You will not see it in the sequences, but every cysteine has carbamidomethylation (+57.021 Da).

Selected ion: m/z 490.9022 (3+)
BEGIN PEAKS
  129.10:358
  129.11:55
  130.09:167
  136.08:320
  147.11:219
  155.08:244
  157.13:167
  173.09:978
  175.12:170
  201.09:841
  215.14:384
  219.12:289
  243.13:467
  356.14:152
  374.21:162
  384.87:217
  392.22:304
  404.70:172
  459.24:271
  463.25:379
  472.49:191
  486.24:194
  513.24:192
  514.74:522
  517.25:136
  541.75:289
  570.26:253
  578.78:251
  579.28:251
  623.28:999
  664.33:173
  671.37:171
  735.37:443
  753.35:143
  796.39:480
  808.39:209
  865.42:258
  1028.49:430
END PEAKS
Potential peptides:
- AELEYK(gg)CASSAK, near certain, 99%
Modifications: a diglycine remnant of ubiquitin on K6; Mass error: +1.9 ppm; Intensity explained: 58%; Taxon: Mus musculus; Precursor neutral mass: 1469.685 Da
Fragment matches: 129.10 = y1-H2O+; 130.09 = y1-NH3+; 136.08 = imm Y; 147.11 = y1+; 173.09 = a2+; 201.09 = b2+; 215.14 = internal EL-CO; 243.13 = internal EL; 392.22 = y4+; 463.25 = y5+; 514.74 = y8++; 570.26 = y9-H2O++; 623.28 = y6+; 865.42 = y7+; 1028.49 = y8+

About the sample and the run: Derived from Mus musculus. enzyme=trypsin. Precursors were fragmented using HCD; instrument: Orbitrap Fusion Lumos.